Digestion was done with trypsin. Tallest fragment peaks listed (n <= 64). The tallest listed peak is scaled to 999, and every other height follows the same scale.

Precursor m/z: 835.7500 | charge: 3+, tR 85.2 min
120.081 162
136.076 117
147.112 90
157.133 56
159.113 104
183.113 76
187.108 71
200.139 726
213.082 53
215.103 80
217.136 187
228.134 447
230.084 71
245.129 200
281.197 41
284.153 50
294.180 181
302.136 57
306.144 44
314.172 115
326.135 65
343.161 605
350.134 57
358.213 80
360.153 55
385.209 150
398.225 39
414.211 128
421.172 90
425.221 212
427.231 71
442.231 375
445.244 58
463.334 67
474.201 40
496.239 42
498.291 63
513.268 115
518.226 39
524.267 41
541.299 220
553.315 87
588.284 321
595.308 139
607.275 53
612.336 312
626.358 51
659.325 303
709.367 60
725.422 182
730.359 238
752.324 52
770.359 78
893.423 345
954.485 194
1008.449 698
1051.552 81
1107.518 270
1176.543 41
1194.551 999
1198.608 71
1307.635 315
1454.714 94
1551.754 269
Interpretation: NIDVVAINDPFISVDYAAYMFK
Assignment confidence: 99%
Modified residues: none | Elemental formula: C117H173N25O34S | Calculated monoisotopic mass: 2504.2297 Da | Precursor mass error: -0.6 ppm | Share of listed intensity explained: 88% | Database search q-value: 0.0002
Peak identities:
m/z 1194.551: y10
m/z 200.139: a2
m/z 1008.449: y8
m/z 343.161: b3
m/z 228.134: b2
m/z 442.231: b4
m/z 893.423: y7
m/z 588.284: y4
m/z 1307.635: y11
m/z 612.336: b6
m/z 659.325: y5
m/z 1107.518: y9
m/z 1551.754: y13
m/z 730.359: y6
m/z 541.299: b5
m/z 425.221: y3
m/z 245.129: int. PF
m/z 954.485: b9
m/z 217.136: int. PF-28
m/z 725.422: b7
m/z 294.180: y2
m/z 120.081: imm F
m/z 385.209: int. DVVA
m/z 595.308: b6-17
m/z 136.076: imm Y
m/z 314.172: int. DVV
m/z 159.113: int. SV-28
m/z 1454.714: y12
m/z 421.172: int. DYAA
m/z 147.112: y1
m/z 1051.552: b10
m/z 358.213: int. PFI
m/z 215.103: int. DV
m/z 187.108: int. SV
m/z 1198.608: b11
m/z 326.135: b3-17
m/z 445.244: int. PFIS
m/z 302.136: int. SVD
m/z 350.134: int. DYA
m/z 360.153: int. DPF
m/z 306.144: int. YAA
m/z 524.267: b5-17
m/z 1176.543: y10-18
m/z 474.201: int. NDPF